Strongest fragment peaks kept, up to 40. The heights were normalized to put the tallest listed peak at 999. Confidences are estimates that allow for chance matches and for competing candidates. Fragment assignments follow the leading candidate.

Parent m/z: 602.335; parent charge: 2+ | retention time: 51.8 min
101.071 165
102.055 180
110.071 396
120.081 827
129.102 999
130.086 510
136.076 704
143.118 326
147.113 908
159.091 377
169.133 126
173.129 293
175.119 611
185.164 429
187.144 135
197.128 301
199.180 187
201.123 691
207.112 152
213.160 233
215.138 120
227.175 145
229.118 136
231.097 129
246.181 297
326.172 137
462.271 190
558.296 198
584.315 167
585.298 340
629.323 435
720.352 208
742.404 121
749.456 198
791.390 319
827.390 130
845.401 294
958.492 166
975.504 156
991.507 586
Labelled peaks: 101.071 imm. Q; 102.055 imm. E; 120.081 imm. F; 129.102 y(1)-H2O; 130.086 y(1)-NH3; 147.113 y(1); 197.128 a(2); 207.112 b(2)-H2O; 246.181 y(2); 326.172 b(3); 749.456 y(6); 827.390 b(7)-H2O; 845.401 b(7); 958.492 b(8)
Assignment: [Gln->pyro-Glu]-QLTEDKFIVK [99%]
Modifications: cyclisation to pyroglutamate on the N-terminus
Chemical formula: C56H90N12O17
Calculated mass: 1202.6547 Da
Explained intensity: 40%
Cleavages seen: 5 of 9
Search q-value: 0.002
Order taken from the database: Q1-T3, D5-F7

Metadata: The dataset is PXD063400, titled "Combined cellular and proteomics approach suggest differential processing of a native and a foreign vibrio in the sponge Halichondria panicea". Species of origin: Halichondria panicea. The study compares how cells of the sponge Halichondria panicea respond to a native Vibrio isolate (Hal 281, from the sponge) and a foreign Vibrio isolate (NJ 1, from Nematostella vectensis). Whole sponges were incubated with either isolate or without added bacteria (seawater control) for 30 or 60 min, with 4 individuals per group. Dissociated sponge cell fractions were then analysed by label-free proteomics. Digestion: trypsin. Instrument: Q Exactive Plus, HCD.